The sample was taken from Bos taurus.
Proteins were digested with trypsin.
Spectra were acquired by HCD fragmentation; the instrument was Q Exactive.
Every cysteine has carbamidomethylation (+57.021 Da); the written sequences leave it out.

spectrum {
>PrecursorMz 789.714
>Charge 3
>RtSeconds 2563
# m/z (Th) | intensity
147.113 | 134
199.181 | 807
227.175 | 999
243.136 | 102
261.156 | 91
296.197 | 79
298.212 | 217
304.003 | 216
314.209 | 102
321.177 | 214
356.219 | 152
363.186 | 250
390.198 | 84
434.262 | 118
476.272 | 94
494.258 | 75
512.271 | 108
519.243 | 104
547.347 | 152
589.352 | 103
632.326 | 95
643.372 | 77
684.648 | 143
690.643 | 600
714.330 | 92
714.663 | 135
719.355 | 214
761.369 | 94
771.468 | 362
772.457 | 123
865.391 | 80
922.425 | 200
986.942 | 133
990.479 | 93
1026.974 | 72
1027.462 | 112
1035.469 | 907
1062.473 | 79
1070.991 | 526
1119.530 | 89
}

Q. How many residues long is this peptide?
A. Number of residues: 20.

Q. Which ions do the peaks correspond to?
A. y1 (147.113); a2 (199.181); b2 (227.175); EL internal (243.136); y2 (261.156); b3 (298.212); y3 (390.198); y4 (519.243); y5 (632.326); y18+++ (714.330); y18+++ M+1 (714.663); y6 (761.369); y15++ (922.425); y16++ (986.942); y8 (990.479); y17++ (1035.469); y18-NH3++ (1062.473); y18++ (1070.991); y9 (1119.530)

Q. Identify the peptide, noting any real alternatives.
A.
  LLAPETETHQQETQELEENK (99%)